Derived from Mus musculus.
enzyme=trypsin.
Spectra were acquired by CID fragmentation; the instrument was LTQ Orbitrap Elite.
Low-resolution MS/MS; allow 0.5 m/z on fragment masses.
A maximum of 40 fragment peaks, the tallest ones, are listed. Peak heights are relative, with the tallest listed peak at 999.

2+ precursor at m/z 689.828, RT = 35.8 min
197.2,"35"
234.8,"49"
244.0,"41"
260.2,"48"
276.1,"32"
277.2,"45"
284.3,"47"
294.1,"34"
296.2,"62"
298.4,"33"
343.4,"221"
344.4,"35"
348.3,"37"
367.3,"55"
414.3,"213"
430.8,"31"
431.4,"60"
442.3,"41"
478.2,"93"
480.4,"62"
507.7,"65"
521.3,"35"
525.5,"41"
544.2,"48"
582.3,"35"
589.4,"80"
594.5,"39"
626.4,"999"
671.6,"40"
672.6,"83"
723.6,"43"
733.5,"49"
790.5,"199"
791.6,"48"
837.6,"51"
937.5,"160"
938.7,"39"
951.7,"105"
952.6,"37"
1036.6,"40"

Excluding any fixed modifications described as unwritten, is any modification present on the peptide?
Yes, the peptide is modified: oxidation on M5 and oxidation on M11.

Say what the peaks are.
{"y2": 294.1, "y4": 521.3, "y6": 733.5, "y6^2+": 367.3, "y7": 790.5, "y8": 937.5, "y9": 1036.6, "b3": 343.4, "b4": 442.3, "b5": 589.4, "y2-17": 277.2, "a4": 414.3, "y7 iso1": 791.6, "y8 iso1": 938.7}

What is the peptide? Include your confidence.
VGWVM(+15.99)GPDNIM(+15.99)K (confidence 0.99)

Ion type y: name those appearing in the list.
y2, y4, y6, y7, y8 and y9.

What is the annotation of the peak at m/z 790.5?
m/z 790.5 is labelled y7, which refers to the last 7 residues (GPDNIMK), charge 1+.

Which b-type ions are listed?
b3, b4 and b5.